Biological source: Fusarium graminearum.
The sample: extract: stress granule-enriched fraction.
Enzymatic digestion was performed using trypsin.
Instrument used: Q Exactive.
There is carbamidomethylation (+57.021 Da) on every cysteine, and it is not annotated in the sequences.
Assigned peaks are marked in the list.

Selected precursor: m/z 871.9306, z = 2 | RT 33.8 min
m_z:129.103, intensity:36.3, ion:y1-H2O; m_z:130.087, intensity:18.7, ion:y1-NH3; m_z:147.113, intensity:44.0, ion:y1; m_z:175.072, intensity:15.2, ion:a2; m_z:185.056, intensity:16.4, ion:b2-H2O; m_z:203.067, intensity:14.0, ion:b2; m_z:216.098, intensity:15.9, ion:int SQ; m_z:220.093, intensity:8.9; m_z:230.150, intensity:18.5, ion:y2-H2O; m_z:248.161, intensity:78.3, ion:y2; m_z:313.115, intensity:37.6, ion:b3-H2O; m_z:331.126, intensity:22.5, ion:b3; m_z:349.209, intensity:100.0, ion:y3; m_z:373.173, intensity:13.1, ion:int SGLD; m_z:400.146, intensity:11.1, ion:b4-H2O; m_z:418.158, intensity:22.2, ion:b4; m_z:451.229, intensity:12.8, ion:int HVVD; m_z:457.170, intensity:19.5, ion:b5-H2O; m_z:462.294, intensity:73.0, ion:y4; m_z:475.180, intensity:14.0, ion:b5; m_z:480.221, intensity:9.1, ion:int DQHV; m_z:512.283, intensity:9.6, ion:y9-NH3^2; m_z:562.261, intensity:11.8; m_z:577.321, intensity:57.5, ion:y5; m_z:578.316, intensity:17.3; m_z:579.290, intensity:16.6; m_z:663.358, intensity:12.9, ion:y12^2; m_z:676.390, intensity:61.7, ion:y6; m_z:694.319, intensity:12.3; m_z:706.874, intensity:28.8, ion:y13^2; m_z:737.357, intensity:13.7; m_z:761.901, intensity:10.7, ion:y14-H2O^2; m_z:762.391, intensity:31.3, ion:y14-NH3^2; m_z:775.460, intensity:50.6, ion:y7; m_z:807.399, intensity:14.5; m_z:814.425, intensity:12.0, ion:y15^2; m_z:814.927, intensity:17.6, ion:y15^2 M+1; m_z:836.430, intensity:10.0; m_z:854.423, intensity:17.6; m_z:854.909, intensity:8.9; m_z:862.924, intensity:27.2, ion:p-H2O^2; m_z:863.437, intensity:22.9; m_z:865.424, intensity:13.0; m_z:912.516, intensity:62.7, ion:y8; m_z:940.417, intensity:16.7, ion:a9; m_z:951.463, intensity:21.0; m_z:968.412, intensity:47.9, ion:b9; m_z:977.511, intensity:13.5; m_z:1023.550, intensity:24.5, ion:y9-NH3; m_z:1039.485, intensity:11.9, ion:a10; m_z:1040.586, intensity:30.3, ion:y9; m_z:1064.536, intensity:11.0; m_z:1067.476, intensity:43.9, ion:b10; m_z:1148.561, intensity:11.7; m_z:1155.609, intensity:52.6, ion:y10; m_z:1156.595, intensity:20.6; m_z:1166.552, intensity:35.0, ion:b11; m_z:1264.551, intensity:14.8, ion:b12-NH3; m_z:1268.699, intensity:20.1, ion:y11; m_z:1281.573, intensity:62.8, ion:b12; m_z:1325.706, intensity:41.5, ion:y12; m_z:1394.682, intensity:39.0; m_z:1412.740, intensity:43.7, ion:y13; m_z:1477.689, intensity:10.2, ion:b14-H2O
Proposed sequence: DSQSGLDQHVVDITTK
Posterior probability: 99%
PTMs: none
Molecular formula: C72H119N21O29
Theoretical neutral mass: 1741.8483 Da
Mass error: -0.9 ppm
Matched intensity: 83%
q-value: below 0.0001
Protein match: NADP-dependent oxidoreductase domain-containing protein (FUG_LOCUS356229, A0A4E9E2L3)
Measured neutral mass: 1741.847 Da